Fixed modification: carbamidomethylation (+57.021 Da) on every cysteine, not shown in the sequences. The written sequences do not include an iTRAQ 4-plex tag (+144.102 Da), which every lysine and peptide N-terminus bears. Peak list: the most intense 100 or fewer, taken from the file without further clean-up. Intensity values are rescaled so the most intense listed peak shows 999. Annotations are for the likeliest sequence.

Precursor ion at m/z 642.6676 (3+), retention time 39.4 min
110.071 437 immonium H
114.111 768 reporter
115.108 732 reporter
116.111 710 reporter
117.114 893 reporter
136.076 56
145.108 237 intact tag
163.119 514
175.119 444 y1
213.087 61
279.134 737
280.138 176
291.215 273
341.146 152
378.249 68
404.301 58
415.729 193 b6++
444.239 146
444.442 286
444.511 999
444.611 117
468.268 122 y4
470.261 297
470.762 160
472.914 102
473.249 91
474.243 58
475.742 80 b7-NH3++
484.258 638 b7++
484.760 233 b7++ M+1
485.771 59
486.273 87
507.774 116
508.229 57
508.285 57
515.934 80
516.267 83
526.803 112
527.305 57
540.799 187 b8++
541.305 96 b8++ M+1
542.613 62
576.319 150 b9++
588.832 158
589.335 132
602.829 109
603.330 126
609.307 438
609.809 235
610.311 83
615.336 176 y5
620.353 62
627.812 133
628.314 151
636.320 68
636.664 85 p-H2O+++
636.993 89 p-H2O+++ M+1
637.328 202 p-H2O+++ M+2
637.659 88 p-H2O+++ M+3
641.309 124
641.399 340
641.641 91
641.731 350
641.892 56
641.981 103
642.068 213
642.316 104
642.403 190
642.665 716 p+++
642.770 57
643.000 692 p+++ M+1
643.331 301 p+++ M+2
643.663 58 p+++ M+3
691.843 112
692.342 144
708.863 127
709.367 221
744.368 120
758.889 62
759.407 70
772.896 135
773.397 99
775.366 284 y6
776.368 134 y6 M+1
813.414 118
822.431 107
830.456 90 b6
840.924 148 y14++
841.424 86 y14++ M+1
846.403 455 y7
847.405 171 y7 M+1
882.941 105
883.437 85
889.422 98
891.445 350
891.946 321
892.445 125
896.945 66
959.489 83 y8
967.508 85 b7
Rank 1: TGLREEHLACFGHVR 99%
Modified residues: only the fixed ones; Backbone bonds with an ion: 8 of 14; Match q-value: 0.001; From protein: Coiled-coil domain-containing protein 97 (CCDC97, Q96F63); Position in protein: 113-127; Species: Homo sapiens; Measured neutral mass: 1924.981 Da

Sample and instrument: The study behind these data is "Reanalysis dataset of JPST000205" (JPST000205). The sample was sourced from Homo sapiens. Quantitative proteomics comparing a metastatic clone of the colorectal cancer cell line HCT116 with its non-metastatic parent clone. Samples were iTRAQ 4-plex labelled (metastatic: 116/117. Proteins were cut into peptides with trypsin. Spectra were acquired on LTQ Orbitrap Velos.